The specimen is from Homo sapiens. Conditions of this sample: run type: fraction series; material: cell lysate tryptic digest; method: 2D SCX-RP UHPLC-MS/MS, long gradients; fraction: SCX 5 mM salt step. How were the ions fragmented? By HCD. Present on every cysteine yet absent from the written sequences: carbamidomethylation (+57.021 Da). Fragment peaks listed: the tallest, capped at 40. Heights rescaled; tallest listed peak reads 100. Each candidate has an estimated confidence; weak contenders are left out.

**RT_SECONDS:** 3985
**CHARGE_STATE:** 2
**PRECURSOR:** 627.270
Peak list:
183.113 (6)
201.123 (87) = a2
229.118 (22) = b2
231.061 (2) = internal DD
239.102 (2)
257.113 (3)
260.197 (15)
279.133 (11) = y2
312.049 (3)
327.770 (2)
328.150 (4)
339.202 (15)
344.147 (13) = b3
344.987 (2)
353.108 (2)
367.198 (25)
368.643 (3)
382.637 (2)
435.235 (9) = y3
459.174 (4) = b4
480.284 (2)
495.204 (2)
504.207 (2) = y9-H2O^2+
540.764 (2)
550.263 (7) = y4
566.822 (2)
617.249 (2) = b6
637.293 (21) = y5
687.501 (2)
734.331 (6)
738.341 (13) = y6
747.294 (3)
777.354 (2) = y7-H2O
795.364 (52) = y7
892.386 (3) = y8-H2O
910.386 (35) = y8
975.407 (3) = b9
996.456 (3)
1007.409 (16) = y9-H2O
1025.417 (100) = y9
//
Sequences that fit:
#1 N(deam)IDDGTSDRPY | 99%
PTMs: deamidation on N1
Molecular formula: C51H76N14O23
Theoretical neutral mass: 1252.5208 Da
Bonds covered: 8 of 10
Protein match: Large ribosomal subunit protein eL27 (RPL27, P61353)
Position in protein: 28-38
Measured neutral mass: 1252.525 Da
Residues the ladder does not order: N1-I2, P10-Y11